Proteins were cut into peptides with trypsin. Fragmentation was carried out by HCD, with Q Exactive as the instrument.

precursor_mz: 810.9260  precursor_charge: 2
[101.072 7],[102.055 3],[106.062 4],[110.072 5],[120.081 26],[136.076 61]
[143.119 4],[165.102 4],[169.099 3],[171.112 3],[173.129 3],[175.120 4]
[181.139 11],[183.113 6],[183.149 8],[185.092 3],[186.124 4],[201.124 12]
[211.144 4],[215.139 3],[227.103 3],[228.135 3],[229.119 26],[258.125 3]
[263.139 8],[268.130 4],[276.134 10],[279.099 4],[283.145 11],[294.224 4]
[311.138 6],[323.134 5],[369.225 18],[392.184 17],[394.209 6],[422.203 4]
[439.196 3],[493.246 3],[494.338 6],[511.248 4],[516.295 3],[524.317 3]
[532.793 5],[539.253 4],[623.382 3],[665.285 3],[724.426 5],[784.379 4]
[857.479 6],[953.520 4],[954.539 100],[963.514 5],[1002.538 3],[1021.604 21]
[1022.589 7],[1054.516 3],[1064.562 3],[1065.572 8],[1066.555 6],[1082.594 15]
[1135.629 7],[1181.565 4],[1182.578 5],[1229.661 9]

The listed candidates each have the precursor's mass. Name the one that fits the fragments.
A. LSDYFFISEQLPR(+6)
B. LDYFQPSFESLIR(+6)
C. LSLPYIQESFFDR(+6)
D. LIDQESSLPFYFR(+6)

B fits best.

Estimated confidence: very strong
Ion assignments: 181.139 = y1, 294.224 = y2, 494.338 = y4, 623.382 = y5, 857.479 = y7, 954.539 = y8, 1082.594 = y9, 1229.661 = y10, 229.119 = b2, 392.184 = b3, 539.253 = b4, 1065.572 = y9-NH3, 532.793 = y9-H2O++, 201.124 = a2, 185.092 = PS internal, 276.134 = FQ internal, 279.099 = DY internal, 283.145 = YF-CO internal, 311.138 = YF internal, 439.196 = YFQ internal, 101.072 = imm Q, 102.055 = imm E, 120.081 = imm F, 136.076 = imm Y